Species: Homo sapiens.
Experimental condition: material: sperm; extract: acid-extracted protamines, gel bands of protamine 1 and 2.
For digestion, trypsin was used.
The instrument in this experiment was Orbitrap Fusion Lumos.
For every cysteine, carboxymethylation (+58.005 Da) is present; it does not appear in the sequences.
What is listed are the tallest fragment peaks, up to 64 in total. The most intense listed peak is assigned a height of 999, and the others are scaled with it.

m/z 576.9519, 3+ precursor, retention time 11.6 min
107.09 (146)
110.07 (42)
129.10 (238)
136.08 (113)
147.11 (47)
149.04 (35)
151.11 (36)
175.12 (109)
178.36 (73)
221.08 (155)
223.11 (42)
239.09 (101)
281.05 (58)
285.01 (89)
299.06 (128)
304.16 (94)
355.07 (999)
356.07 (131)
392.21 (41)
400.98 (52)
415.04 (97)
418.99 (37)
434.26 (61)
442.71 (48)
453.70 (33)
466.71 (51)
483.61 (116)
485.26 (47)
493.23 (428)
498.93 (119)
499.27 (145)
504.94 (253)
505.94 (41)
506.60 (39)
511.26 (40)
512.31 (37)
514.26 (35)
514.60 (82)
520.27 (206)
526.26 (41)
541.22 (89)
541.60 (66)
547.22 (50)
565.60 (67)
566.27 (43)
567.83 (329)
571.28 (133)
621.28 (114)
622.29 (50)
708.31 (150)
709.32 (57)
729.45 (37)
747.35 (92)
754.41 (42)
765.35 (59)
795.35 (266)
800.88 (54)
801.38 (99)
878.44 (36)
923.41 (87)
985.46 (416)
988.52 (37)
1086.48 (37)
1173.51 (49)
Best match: KAN(+0.98)KISYQSSSTEER
Certainty: 95%
Modifications: deamidation on N3
Mass error: +0.7 ppm
Cleavages seen: 10 of 14
Fragment assignments:
| m/z | ion |
|---|---|
| 795.35 | y7 |
| 708.31 | y6 |
| 571.28 | precursor-NH3(3+) |
| 621.28 | y5 |
| 136.08 | Imm-Y |
| 175.12 | y1 |
| 801.38 | y14(2+) isotope |
| 304.16 | y2 |
| 923.41 | y8 |
| 765.35 | y13(2+) |
| 800.88 | y14(2+) |
| 1173.51 | y10 |
| 511.26 | b9(2+) |
| 1086.48 | y9 |
| 453.70 | y8-NH3(2+) |